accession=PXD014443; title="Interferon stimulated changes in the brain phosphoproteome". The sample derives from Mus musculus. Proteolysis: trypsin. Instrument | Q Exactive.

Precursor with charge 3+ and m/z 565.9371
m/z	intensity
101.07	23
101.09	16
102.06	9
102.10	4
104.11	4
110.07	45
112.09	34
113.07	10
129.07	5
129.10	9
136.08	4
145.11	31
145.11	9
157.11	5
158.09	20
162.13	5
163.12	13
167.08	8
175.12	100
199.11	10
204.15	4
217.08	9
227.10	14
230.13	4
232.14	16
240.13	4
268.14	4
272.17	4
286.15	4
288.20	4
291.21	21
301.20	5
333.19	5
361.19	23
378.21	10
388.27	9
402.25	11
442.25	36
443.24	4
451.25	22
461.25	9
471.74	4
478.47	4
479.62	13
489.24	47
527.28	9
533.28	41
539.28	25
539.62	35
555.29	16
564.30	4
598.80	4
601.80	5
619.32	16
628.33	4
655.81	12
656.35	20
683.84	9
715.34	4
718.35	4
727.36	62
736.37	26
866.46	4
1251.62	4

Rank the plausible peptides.
[iTRAQ4plex]-SEQPEARGS[Phospho]QNLR
Est. probability: 99%

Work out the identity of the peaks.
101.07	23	immonium Q
101.09	16	?
102.06	9	immonium E
102.10	4	?
104.11	4	?
110.07	45	?
112.09	34	immonium R-NH3
113.07	10	?
129.07	5	?
129.10	9	?
136.08	4	?
145.11	31	intact tag
145.11	9	?
157.11	5	y1-H2O
158.09	20	y1-NH3
162.13	5	?
163.12	13	?
167.08	8	?
175.12	100	y1
199.11	10	int(PE-CO)
204.15	4	a1
217.08	9	?
227.10	14	int(PE)
230.13	4	?
232.14	16	b1
240.13	4	?
268.14	4	?
272.17	4	?
286.15	4	?
288.20	4	y2
291.21	21	?
301.20	5	?
333.19	5	a2
361.19	23	b2
378.21	10	?
388.27	9	?
402.25	11	y3
442.25	36	y8-H3PO4 2+
443.24	4	?
451.25	22	?
461.25	9	a3
471.74	4	b7 2+
478.47	4	?
479.62	13	?
489.24	47	b3
527.28	9	?
533.28	41	precursor-H3PO4 3+
539.28	25	?
539.62	35	?
555.29	16	y10-H3PO4 2+
564.30	4	?
598.80	4	b10-H3PO4 2+
601.80	5	?
619.32	16	y11-H3PO4 2+
628.33	4	?
655.81	12	b11-H3PO4 2+
656.35	20	y6-H3PO4
683.84	9	y12-H3PO4 2+
715.34	4	b5
718.35	4	?
727.36	62	?
736.37	26	?
866.46	4	?
1251.62	4	?

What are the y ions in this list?
y1, y2 and y3.

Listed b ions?
b1, b2, b3, b5 and b7.

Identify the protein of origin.
Signal-induced proliferation-associated 1-like protein 3 (Sipa1l3, G3X9J0), residues 221 to 233.